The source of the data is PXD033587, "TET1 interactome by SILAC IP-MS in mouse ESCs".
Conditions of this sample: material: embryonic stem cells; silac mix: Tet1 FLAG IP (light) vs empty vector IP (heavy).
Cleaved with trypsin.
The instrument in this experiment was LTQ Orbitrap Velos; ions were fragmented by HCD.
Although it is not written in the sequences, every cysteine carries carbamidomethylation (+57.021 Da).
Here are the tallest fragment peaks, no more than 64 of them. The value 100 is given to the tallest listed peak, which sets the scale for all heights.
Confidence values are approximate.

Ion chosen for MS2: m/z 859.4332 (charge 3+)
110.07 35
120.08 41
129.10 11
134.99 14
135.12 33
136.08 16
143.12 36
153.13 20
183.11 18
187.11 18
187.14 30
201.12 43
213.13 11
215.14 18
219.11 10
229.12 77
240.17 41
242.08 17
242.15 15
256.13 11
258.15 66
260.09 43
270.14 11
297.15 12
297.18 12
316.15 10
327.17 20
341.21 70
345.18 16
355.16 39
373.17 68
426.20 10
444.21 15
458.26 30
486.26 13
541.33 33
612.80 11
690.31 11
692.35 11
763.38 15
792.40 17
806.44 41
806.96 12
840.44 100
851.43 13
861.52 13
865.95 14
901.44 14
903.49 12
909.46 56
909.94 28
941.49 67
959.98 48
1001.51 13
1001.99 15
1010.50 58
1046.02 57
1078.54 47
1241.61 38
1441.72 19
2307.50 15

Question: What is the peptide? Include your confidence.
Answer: LDSGLATTSFAASLYHTPSDTVTSK[Label:13C(6)] (99%)

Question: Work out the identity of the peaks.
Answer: y8 = 840.44 | b2 = 229.12 | y3 = 341.21 | b4 = 373.17 | y9 = 941.49 | internal-SGL = 258.15 | y19^2+ = 1010.50 | y20^2+ = 1046.02 | y17^2+ = 909.46 | y18^2+ = 959.98 | y10 = 1078.54 | internal-DSG = 260.09 | a2 = 201.12 | y2 = 240.17 | immonium F = 120.08 | b4-18 = 355.16 | y11 = 1241.61 | immonium H = 110.07 | y5 = 541.33 | y1-18 = 135.12 | a5 = 458.26 | y1 = 153.13 | y13 = 1441.72 | internal-DSG-18 = 242.08 | y15^2+ = 792.40 | immonium Y = 136.08 | a4 = 345.18 | y19-17^2+ = 1001.99 | internal-GLA = 242.15 | y19-18^2+ = 1001.51 | b5 = 486.26 | y11-17^2+ = 612.80 | internal-FA = 219.11 | b3 = 316.15